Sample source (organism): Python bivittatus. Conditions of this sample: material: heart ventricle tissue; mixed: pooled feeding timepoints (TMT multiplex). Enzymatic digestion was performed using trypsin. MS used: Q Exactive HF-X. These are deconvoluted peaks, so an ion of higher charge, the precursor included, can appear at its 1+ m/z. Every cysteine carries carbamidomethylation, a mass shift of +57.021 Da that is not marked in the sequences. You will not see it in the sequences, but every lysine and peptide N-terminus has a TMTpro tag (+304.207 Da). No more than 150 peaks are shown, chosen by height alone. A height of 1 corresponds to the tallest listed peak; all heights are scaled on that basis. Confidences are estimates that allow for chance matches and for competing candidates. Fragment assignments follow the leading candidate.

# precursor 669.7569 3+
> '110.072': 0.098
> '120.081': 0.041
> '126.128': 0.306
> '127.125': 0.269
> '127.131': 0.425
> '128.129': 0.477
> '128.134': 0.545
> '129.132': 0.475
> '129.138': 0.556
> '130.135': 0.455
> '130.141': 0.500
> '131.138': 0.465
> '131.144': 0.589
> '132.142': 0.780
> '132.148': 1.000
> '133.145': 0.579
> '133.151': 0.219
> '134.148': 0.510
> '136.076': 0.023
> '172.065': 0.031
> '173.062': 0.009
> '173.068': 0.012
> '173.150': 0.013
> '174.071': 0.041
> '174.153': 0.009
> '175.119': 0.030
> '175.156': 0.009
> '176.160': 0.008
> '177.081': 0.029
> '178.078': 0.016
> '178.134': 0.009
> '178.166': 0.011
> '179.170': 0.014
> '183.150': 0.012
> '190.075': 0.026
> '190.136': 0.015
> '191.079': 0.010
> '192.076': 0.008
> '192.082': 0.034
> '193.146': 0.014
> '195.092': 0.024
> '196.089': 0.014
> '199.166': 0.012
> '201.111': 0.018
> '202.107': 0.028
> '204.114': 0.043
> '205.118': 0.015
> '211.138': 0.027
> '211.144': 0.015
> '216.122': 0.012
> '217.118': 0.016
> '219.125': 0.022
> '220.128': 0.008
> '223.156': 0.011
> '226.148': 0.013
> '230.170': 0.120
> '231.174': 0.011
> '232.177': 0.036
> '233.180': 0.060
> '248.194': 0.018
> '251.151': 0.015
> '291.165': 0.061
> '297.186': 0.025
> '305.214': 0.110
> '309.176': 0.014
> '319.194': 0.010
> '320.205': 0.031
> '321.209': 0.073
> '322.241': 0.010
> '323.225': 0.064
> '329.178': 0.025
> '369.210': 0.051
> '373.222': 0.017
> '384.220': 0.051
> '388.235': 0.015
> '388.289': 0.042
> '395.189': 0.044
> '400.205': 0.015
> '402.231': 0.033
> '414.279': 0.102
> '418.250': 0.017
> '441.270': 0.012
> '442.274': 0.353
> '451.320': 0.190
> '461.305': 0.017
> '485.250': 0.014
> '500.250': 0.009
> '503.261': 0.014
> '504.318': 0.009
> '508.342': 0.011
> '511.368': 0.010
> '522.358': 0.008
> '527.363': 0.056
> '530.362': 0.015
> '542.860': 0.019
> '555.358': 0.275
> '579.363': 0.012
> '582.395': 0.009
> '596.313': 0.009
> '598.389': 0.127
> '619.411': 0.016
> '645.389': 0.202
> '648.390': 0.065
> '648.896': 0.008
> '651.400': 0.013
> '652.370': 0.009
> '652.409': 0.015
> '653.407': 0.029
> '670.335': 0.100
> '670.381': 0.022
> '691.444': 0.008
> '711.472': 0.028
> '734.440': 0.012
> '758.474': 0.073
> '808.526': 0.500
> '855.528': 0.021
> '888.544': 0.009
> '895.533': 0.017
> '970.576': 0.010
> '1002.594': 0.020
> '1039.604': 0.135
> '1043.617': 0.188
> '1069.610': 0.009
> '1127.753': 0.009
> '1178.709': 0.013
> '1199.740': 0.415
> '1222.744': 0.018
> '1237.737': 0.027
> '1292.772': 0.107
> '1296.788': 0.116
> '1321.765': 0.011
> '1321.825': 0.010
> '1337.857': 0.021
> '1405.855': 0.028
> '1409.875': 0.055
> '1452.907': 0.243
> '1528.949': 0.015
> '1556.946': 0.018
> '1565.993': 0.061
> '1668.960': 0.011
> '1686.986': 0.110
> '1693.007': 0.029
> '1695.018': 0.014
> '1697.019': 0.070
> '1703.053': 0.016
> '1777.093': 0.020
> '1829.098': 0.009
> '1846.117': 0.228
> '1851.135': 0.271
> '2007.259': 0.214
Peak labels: 110.072 imm. H, 120.081 imm. F, 126.128 reporter ion, 127.125 reporter ion, 127.131 reporter ion, 128.129 reporter ion, 128.134 reporter ion, 129.132 reporter ion, 129.138 reporter ion, 130.135 reporter ion, 130.141 reporter ion, 131.138 reporter ion, 131.144 reporter ion, 132.142 reporter ion, 132.148 reporter ion, 133.145 reporter ion, 133.151 reporter ion, 134.148 reporter ion, 183.150 LP-28 internal, 211.144 LP internal, 305.214 whole tag, 414.279 a1, 442.274 b1, 451.320 y1, 527.363 a2, 530.362 PK internal, 542.860 b4^2, 555.358 b2, 598.389 y2, 645.389 PKD internal, 652.409 b3, 711.472 y3, 758.474 LPKD internal, 808.526 y4, 855.528 PKDPL internal, 1002.594 PKDPLF internal, 1199.740 b5, 1296.788 b6, 1409.875 b7, 1452.907 y7, 1528.949 a8, 1556.946 b8, 1565.993 y8, 2007.259 parent
Hits: {"HLPKDPLFK": "99%"}
Modified residues: only the fixed ones | Mass error: -0.5 ppm | Explained intensity: 78% | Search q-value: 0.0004 | Protein: Citrate synthase (CS, A0A9F2Q3X3) | Location: 370-378 | Measured neutral mass: 2006.249 Da